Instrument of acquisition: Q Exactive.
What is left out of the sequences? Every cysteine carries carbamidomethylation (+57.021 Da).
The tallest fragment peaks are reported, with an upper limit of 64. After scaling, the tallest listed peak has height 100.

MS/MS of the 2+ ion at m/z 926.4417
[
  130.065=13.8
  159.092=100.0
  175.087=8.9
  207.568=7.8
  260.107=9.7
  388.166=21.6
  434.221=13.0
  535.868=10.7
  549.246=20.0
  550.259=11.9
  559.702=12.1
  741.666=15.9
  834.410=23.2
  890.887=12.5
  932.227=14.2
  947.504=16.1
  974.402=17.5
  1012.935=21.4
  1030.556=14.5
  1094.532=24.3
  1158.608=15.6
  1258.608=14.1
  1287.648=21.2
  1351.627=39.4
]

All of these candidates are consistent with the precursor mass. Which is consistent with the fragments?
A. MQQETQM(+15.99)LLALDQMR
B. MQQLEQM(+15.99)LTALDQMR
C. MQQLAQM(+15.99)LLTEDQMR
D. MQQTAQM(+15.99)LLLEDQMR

Candidate B, MQQLEQM(+15.99)LTALDQMR.

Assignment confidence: 0.99
Matched peaks:
260.11 b2
388.17 b3
434.22 y3
549.25 y4
834.41 y7
947.50 y8
1094.53 y9
1158.61 y10-CH4SO
1287.65 y11-CH4SO
1351.63 y11